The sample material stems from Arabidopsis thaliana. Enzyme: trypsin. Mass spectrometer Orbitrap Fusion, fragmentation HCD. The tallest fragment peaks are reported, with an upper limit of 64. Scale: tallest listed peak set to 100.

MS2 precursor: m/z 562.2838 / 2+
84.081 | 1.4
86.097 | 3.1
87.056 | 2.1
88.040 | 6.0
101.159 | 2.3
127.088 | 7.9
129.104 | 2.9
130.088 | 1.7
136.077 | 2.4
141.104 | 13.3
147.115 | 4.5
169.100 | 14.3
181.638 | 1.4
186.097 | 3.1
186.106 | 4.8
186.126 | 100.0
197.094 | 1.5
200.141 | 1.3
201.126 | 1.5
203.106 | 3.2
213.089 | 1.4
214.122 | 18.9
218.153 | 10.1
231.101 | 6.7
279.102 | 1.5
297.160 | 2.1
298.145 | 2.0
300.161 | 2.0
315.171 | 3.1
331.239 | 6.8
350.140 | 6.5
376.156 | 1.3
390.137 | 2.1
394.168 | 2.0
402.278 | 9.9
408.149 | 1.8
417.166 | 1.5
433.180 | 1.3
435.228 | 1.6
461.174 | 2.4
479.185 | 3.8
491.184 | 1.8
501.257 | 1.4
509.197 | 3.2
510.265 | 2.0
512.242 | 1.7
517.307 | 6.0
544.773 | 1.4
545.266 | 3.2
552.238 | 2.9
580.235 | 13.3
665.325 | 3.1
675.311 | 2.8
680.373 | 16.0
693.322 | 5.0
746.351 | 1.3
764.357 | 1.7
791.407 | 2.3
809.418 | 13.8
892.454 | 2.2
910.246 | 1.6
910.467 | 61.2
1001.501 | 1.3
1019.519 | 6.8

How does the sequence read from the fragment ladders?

A neutral mass of 1122.553 Da follows from the precursor at m/z 562.2838 with charge 2+.

y ladder (C-terminus first), start = water + proton (19.018):
y1 147.115: +128.097 = K
y2 218.153: +71.038 = A
y3 331.239: +113.086 = L/I
y4 402.278: +71.039 = A
y5 517.307: +115.029 = D
y6 680.373: +163.066 = Y
y7 809.418: +129.045 = E
y8 910.467: +101.049 = T
From the last y ion up to MH+: 213.09 = a gap that fits N + V (order open)

The b series is read from the N-terminus and starts from a proton (1.007):
b2 214.122: +213.115 = a gap that fits G + R, or N + V (order open)
b3 315.171: +101.049 = T

Sequence with mass gaps: <gap 213.115>TEYDALAK. L is written for L/I.

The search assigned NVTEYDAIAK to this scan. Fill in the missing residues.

213.115: NV, 213.111 by calculation
The peptide's calculated mass is 1122.556 Da.

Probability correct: 99%
Fragment annotation: 84.081 (immonium K-NH3), 86.097 (immonium L/I), 87.056 (a1), 88.040 (immonium D), 129.104 (y1-H2O), 130.088 (y1-NH3), 136.077 (immonium Y), 147.115 (y1), 186.126 (a2), 197.094 (b2-NH3), 200.141 (y2-H2O), 201.126 (y2-NH3), 203.106 (internal TE-CO), 213.089 (internal TE-H2O), 214.122 (b2), 218.153 (y2), 231.101 (internal TE), 279.102 (internal YD), 297.160 (b3-H2O), 298.145 (b3-NH3), 300.161 (internal DAI), 315.171 (b3), 331.239 (y3), 350.140 (internal YDA), 376.156 (internal TEY-H2O), 390.137 (internal EYD-H2O), 394.168 (internal TEY), 402.278 (y4), 408.149 (internal EYD), 479.185 (internal EYDA), 509.197 (internal TEYD), 517.307 (y5), 680.373 (y6), 791.407 (y7-H2O), 809.418 (y7), 892.454 (y8-H2O), 910.467 (y8)